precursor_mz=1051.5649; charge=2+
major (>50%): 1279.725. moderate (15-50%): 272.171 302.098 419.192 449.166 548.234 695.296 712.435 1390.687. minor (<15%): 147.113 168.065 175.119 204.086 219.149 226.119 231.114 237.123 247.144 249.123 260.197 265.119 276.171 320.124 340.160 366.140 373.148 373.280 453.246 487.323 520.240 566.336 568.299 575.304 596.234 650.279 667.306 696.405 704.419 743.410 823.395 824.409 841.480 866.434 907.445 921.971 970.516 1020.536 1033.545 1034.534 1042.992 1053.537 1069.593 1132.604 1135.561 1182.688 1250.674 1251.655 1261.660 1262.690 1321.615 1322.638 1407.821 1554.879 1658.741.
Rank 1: VFD[Carbamidomethyl]EFKPLVEEPQNLIK
Confidence: toss-up
Lower-ranked matches: [Carbamidomethyl]-VFDEFKPLVEEPQNLIK [long shot]
Same sequence; the site is what is uncertain.
Protein: Albumin (ALB, P02768) | Species: Homo sapiens
Matched peaks (first sequence):
1279.725: y11
712.435: y6
419.192: b3
548.234: b4
449.166: FD[Carbamidomethyl]E internal
302.098: D[Carbamidomethyl]E internal
1390.687: b11
695.296: b5
970.516: y8
340.160: PQN internal
1407.821: y12
596.234: FD[Carbamidomethyl]EF internal
276.171: FK internal
147.113: y1
320.124: FD[Carbamidomethyl] internal
667.306: a5
1132.604: b9
1069.593: y9
260.197: y2
1262.690: y11-NH3
453.246: PQNL internal
841.480: y7
247.144: b2
1261.660: b10
219.149: a2
226.119: PQ internal
520.240: a4
823.395: b6
487.323: y4
921.971: b15 2+
1554.879: y13
1033.545: b8
704.419: y12 2+
373.280: y3
568.299: PLVEE internal

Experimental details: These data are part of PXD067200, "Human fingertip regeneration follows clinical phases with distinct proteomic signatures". Organism(s): Homo sapiens. The sample: material: wound fluid; clinical group: fingertip amputation wound; treatment: silicone finger cap. enzyme=trypsin. Measured on Q Exactive HF.